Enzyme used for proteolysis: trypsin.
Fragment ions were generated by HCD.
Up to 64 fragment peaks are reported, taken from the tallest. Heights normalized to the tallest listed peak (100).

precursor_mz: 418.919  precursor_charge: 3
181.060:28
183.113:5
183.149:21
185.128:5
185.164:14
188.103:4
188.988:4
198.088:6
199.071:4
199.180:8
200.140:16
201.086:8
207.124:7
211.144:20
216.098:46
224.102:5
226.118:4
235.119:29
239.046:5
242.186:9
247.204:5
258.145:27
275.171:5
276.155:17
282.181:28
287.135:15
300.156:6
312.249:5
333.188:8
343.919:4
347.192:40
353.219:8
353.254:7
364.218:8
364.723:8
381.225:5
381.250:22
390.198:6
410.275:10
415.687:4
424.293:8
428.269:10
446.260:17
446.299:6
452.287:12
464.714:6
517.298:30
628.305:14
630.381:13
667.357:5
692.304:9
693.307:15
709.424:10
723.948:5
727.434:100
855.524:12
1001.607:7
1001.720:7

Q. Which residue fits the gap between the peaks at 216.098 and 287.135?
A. gap=71.037; residue=alanine (A); residue mass=71.037

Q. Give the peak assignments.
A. 727.434 = y7; 216.098 = b2; 347.192 = y3; 517.298 = y5; 282.181 = internal-PLA; 258.145 = y2-H2O; 381.250 = internal-PLAV; 183.149 = internal-PL-CO; 211.144 = internal-PL; 276.155 = y2; 446.260 = y4; 287.135 = b3; 630.381 = y6; 452.287 = internal-PLAVA; 855.524 = y8; 410.275 = internal-ALKP; 709.424 = y7-H2O; 428.269 = y8^2; 242.186 = internal-LK; 201.086 = internal-AE; 364.218 = y7^2; 300.156 = internal-VAE; 198.088 = b2-H2O; 185.128 = internal-AL; 199.071 = b2-NH3; 188.103 = a2

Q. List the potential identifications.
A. {"SQALKPLAVAEK": "99%"}

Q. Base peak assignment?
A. m/z 727.434 is y7: the last 7 residues (PLAVAEK), charge 1+.